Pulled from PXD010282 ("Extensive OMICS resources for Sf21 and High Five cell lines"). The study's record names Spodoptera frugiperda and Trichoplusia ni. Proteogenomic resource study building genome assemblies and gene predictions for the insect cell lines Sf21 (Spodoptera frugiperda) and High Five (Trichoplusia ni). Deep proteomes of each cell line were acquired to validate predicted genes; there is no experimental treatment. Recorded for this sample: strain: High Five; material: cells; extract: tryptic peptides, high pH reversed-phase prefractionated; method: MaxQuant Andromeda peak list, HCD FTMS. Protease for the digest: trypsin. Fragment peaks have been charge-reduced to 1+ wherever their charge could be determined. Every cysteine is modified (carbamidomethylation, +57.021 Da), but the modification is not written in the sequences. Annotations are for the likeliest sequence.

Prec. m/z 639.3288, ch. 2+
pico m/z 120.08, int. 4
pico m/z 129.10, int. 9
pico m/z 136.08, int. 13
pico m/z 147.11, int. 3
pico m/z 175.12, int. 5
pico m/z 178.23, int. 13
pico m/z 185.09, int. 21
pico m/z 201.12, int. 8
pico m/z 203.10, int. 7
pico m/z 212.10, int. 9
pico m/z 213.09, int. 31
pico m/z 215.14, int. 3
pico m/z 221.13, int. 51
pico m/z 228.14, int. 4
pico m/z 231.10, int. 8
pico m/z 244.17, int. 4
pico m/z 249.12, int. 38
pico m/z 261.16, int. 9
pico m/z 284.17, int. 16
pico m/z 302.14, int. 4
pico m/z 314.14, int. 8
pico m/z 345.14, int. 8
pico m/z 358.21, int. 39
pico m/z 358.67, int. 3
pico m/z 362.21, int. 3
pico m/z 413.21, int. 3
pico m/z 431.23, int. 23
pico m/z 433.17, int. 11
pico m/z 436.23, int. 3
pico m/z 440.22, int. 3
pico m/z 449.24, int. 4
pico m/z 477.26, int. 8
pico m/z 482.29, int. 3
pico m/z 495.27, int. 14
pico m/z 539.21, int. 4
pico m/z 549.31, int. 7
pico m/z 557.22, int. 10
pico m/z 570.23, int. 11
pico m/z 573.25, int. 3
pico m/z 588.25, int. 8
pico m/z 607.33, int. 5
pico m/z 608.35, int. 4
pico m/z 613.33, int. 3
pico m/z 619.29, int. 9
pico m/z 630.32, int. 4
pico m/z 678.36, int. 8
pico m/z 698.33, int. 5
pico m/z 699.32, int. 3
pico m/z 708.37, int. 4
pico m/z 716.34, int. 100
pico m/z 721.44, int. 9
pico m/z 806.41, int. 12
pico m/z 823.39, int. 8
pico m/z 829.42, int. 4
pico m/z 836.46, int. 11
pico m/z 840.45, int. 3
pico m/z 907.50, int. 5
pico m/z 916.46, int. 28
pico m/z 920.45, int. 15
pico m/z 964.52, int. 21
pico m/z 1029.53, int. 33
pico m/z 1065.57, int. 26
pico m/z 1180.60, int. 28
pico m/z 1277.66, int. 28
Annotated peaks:
y1 +K 147.11
y2 +H 284.17
y5 +GYD 619.29
y6 +P 716.34
y6^2+ 358.67
y7 +I 829.42
y8 +S 916.46
y9 +L 1029.53
b2 +TF 249.12
b3 +L 362.21
b4 +S 449.24
y1-H2O 129.10
y6-H2O 698.33
b4-H2O 431.23
a2 221.13
parent-H2O^2+ 630.32
parent 1277.66
int. LS 201.12
int. PGYD 433.17
int. PGYDH 570.23
Imm-F 120.08
Imm-Y 136.08
Possible identities:
  TFLSIPGYDHK (0.99)
PTMs: none
Formula: C60H88N14O17
Monoisotopic mass: 1276.6452 Da
Share of listed intensity explained: 50%
Protein: Valine--tRNA ligase (LOC113491923, A0A7E5V9I1)
Observed mass: 1276.643 Da
Residues the ladder does not order: T1-F2, G7-D9